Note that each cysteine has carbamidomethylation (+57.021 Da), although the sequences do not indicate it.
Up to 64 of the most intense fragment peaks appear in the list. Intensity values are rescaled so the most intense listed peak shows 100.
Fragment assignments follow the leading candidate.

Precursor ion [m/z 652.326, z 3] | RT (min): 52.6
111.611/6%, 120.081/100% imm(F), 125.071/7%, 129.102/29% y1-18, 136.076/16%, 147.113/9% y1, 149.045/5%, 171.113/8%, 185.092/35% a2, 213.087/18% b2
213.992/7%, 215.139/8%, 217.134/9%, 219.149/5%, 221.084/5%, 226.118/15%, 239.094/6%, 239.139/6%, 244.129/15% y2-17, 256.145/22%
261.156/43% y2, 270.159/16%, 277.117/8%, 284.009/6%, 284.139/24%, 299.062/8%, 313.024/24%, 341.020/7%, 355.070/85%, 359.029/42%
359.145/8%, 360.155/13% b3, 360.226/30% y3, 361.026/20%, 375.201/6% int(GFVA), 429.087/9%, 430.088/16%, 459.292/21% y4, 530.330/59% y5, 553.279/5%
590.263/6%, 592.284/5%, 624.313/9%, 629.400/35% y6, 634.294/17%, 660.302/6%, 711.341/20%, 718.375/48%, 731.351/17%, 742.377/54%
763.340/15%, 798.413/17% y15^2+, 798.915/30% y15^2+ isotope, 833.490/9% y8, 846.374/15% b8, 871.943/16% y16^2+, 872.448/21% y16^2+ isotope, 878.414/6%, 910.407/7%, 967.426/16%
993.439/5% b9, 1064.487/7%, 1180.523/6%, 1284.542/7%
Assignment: DPFGSRGEFEGFVAVVNK (0.99)
Modified residues: none
Formula: C89H131N23O27
Share of listed intensity explained: 45%
Bond coverage: 11 of 17
Source protein: Dipeptidyl peptidase 3 (DPP3, Q9NY33)
Neutral mass: 1953.956 Da

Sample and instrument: Source organism: Homo sapiens. Peptides were produced with trypsin as the protease. The fragments were produced by HCD.